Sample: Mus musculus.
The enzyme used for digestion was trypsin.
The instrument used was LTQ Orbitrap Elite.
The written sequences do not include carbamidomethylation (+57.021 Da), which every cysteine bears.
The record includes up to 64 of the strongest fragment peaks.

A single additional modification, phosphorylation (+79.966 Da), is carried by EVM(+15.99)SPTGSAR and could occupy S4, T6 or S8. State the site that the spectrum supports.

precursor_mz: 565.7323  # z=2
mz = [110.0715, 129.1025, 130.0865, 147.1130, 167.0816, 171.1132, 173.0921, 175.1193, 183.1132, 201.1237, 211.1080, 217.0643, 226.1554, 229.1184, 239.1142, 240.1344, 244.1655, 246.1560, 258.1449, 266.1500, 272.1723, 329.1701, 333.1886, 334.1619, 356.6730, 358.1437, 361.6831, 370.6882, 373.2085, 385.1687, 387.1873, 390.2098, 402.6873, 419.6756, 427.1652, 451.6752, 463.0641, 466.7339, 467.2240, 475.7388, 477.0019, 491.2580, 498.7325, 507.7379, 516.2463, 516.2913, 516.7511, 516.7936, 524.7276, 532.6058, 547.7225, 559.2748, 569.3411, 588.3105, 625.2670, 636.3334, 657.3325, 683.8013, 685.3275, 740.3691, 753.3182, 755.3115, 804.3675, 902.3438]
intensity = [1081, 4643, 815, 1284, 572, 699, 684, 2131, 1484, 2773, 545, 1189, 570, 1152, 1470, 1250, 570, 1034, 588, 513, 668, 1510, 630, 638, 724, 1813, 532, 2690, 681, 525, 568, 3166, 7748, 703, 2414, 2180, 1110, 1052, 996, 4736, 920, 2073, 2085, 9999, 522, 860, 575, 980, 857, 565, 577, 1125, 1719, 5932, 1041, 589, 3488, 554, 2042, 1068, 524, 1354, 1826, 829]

The site of modification is S4; the peptide is EVM(+15.99)S(+79.97)PTGSAR. The ion evidence from y5 at 491.2580 and y6 at 588.3105 matches a modified S4 and not a modification on T6. y4 at 390.2098, y5 at 491.2580 and y6 at 588.3105 will fit S4 but will not fit S8.

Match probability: 99%
Ion assignments: 402.6873 = y8-H3PO4 2+ | 588.3105 = y6 | 657.3325 = y7-H3PO4 | 390.2098 = y4 | 201.1237 = a2 | 451.6752 = y8 2+ | 175.1193 = y1 | 491.2580 = y5 | 804.3675 = y8-H3PO4 | 358.1437 = b3-H2O | 329.1701 = y7-H3PO4 2+ | 755.3115 = y7 | 229.1184 = b2 | 246.1560 = y2 | 902.3438 = y8 | 419.6756 = y8-CH4SO 2+ | 333.1886 = y3 | 211.1080 = b2-H2O